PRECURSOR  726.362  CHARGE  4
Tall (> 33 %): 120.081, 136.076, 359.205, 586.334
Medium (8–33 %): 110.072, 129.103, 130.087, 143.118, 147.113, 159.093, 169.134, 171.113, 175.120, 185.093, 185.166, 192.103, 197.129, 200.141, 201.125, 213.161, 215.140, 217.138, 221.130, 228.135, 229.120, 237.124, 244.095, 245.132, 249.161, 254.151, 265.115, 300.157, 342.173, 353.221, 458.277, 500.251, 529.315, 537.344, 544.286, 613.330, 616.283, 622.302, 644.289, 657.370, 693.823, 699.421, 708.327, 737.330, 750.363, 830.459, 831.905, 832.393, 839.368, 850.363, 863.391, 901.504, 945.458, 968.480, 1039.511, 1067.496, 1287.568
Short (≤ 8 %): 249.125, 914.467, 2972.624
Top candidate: MILDAIEQVGGIYLVTADHGNAEDMVK
ID confidence: 0.90
Mods: none
Calculated mass: 2901.4252 Da
Matched intensity: 31%
Bonds covered: 11 of 26
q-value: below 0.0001
Assigned peaks:
147.113 y(1)
863.391 y(8)
1287.568 y(12)
644.289 y(12)^2
693.823 y(13)^2
750.363 y(14)^2
831.905 y(15)^2
945.458 y(18)^2
245.132 b(2)
544.286 b(5)
657.370 b(6)
914.467 b(8)
129.103 y(1)-18
130.087 y(1)-17
217.138 a(2)
228.135 internal GGI
300.157 internal LDA
110.072 Imm-H
136.076 Imm-Y

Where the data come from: The peptides come from proteins digested with trypsin. Fragmentation = HCD.